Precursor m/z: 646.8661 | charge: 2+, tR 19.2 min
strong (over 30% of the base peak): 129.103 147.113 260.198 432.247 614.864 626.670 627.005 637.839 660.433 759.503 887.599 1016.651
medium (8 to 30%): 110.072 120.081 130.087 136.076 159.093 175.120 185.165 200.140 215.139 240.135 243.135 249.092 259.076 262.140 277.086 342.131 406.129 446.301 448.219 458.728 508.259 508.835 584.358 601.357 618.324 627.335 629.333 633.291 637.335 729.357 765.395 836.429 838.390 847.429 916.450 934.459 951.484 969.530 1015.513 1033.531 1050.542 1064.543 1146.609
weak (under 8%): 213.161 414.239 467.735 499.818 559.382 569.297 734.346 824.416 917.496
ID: M(+15.99)EEKVTLSVIK, probability 99%
Formula: C56H101N13O19S; Calculated monoisotopic mass: 1291.7057 Da; Error: +9.2 ppm; Matched intensity: 60%; Backbone bonds with an ion: 9 of 10; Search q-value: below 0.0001; Protein match: Fructose-1,6-bisphosphate aldolase/phosphatase (fbp, Q6M0F4); Location: 1-11; Taxon: Methanococcus maripaludis; Order not shown by the fragments: M1-E2
Identified fragments: 129.103 (y1-H2O+); 130.087 (y1-NH3+); 147.113 (y1+); 185.165 (internal VI-CO); 213.161 (internal VI); 215.139 (internal TL); 249.092 (a2+); 259.076 (b2-H2O+); 260.198 (y2+); 277.086 (b2+); 342.131 (b3-CH4SO+); 406.129 (b3+); 446.301 (y4+); 458.728 (b8-H2O++); 467.735 (b8++); 499.818 (y9-H2O++); 508.259 (b9-H2O++); 559.382 (y5+); 569.297 (b5-CH4SO+); 614.864 (p-CH4SO++); 633.291 (b5+); 660.433 (y6+); 734.346 (b6+); 759.503 (y7+); 847.429 (b7+); 887.599 (y8+); 916.450 (b8-H2O+); 934.459 (b8+); 969.530 (b9-CH4SO+); 1015.513 (b9-H2O+); 1016.651 (y9+); 1033.531 (b9+); 1146.609 (b10+)

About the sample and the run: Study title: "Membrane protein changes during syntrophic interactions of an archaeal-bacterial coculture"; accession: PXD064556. The study's record names Nitratidesulfovibrio vulgaris str. Hildenborough and Methanococcus maripaludis S2. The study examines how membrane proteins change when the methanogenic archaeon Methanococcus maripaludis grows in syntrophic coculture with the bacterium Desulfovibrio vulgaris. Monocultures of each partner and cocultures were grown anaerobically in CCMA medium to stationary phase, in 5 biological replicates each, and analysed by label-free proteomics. The sample: material: whole cells; medium: CCMA medium, anaerobic, 37 °C; time: stationary phase. Protease: trypsin. The fragmentation method was HCD, and the measurements were made on Orbitrap Exploris 480.